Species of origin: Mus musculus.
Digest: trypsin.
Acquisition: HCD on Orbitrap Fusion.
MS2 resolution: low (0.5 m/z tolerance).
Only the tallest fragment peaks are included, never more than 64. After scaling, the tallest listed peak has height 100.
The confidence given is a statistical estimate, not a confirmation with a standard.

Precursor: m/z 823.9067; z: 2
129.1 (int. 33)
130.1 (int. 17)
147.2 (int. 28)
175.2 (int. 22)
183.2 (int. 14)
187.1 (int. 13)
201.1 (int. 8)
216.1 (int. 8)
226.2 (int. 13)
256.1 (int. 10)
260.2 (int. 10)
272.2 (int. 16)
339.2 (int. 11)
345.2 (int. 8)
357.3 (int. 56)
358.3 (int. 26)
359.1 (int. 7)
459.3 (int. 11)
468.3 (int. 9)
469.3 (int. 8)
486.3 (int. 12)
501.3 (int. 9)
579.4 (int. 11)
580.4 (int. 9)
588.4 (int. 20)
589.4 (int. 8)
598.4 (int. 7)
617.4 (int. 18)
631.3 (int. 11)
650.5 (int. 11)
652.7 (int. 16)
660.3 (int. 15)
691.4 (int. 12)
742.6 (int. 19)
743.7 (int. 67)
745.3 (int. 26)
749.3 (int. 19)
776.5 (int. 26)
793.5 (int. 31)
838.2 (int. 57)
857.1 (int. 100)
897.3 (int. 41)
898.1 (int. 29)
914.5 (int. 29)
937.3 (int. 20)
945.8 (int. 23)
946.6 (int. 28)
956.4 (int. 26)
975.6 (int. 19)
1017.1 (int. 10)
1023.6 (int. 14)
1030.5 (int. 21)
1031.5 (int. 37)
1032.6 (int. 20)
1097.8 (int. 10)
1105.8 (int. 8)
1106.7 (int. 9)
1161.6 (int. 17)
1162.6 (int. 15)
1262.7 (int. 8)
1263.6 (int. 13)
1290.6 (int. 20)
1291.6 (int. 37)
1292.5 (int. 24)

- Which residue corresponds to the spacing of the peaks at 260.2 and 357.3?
  Subtraction gives 97.1, which matches the residue mass of proline (P) (97.1).

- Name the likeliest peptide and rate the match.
  1. TLDRSGDLGDMEPLK: high, 99%

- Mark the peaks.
  147.2 is y1, 260.2 is y2, 357.3 is y3, 617.4 is y5, 1161.6 is y11, 745.3 is b7, 1030.5 is b10, 1290.6 is b12, 129.1 is y1-H2O, 339.2 is y3-H2O, 187.1 is a2, 1262.7 is a12, 468.3 is y4-H2O or b4-H2O, 486.3 is y4 or b4, 1162.6 is y11 iso1

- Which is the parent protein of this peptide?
  Catenin delta-1 (Ctnnd1, P30999), residues 916 to 930.

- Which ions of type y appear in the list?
  y1, y2, y3, y5 and y11.

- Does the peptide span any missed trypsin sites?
  1 missed, following R4.

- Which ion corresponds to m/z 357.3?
  Identity of m/z 357.3: y3 - the last 3 residues (PLK), charge 1+.